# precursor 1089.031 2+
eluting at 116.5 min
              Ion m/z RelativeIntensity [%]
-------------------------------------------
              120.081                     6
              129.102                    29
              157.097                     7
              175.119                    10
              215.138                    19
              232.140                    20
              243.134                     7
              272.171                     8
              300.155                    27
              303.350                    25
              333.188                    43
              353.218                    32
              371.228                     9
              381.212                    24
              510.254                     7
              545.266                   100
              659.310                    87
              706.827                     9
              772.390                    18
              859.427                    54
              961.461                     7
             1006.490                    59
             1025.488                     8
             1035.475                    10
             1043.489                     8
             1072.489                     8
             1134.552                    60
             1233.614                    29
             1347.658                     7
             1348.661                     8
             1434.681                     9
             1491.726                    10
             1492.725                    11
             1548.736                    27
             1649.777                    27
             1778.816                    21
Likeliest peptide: EIGVETGGSNVQFSINPESGR - 99%
Elemental formula: C91H145N27O35 | Monoisotopic mass: 2176.0396 Da | Matched intensity: 82% | Neutral mass: 2176.047 Da | Residues whose order the peaks leave open: E1-I2, P17-S19
Peak identities:
120.081  imm. F
129.102  internal-GV-CO
157.097  internal-GV
175.119  y1
215.138  a2
232.140  y2
243.134  b2
300.155  b3
381.212  b4-H2O
510.254  b5-H2O
545.266  y5
659.310  y6
772.390  y7
859.427  y8
1006.490  y9
1025.488  b11-H2O
1043.489  b11
1134.552  y10
1233.614  y11
1347.658  y12
1348.661  y12 isotope
1434.681  y13
1491.726  y14
1492.725  y14 isotope
1548.736  y15
1649.777  y16
1778.816  y17

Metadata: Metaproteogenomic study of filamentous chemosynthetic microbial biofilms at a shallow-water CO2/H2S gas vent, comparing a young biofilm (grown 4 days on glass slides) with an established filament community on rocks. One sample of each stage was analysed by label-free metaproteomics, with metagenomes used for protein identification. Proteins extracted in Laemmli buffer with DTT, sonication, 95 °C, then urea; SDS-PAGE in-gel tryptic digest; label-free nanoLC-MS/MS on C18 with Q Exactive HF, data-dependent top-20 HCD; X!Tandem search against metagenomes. Recorded for this sample: organism: microbial mat metagenome (Epsilon- and Gammaproteobacteria); material: filamentous microbial biofilm; setting: shallow-water marine gas vent, about 3 m depth; extract: total protein, Laemmli buffer and urea, in-gel trypsin digest; method: label-free nanoLC-MS/MS, C18, Q Exactive HF, data-dependent acquisition. Protein digestion was performed with trypsin.